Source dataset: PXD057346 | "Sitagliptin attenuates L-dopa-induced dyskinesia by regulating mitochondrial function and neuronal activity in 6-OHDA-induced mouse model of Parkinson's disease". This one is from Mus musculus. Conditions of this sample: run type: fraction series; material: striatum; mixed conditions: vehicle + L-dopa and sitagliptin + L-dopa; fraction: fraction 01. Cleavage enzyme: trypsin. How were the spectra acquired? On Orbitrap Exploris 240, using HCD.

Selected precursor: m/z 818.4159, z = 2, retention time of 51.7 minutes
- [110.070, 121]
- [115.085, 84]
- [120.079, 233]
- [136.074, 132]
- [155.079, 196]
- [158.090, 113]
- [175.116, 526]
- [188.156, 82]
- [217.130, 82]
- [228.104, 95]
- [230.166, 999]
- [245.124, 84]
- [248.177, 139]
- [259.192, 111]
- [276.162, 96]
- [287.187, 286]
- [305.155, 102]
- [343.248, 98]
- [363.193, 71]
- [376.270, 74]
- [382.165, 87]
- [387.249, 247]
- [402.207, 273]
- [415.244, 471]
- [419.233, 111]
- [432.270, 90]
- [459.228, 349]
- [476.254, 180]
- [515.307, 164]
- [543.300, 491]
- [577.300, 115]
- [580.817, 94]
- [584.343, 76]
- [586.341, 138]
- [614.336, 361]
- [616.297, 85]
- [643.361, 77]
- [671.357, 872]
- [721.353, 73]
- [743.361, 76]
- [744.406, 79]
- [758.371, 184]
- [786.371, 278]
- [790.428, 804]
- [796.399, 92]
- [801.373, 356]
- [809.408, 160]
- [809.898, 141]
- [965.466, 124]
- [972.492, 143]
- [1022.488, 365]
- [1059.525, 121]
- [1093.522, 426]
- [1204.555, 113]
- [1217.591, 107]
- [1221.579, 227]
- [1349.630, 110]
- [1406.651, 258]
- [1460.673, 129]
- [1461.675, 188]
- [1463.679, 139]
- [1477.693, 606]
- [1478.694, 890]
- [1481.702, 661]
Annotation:
230.17,tag ion
671.36,b5
175.12,y1
543.30,b3
415.24,b2
1093.52,y11
1022.49,y10
614.34,b4
801.37,y8-NH3
459.23,y4-NH3
287.19,b1
402.21,y3-NH3
387.25,a2
120.08,imm. F
1221.58,y12
155.08,internal-PG
476.25,y4
515.31,a3
809.41,prec-H2O^2
972.49,b8
809.90,prec-NH3^2
586.34,a4
965.47,y9
1059.53,b9
577.30,y5
1204.56,y12-NH3
158.09,y1-NH3
419.23,y3
259.19,a1
1349.63,y13
1217.59,b11
305.16,y2-NH3
245.12,internal-FP
217.13,internal-FP-CO
643.36,a5
721.35,y7
Plausible peptides: {"[+229.1629]-GQQAGFPGSTGPFR": "99%"}
Modifications: a TMT 6/10/11-plex tag on the N-terminus | Theoretical neutral mass: 1634.8368 Da | Share of listed intensity explained: 61% | Bond coverage: 11 of 13 | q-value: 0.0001 | Source protein: E3 ubiquitin-protein ligase RNF34 (Rnf34, Q99KR6) | Residues whose order the peaks leave open: F6-P7, P12-F13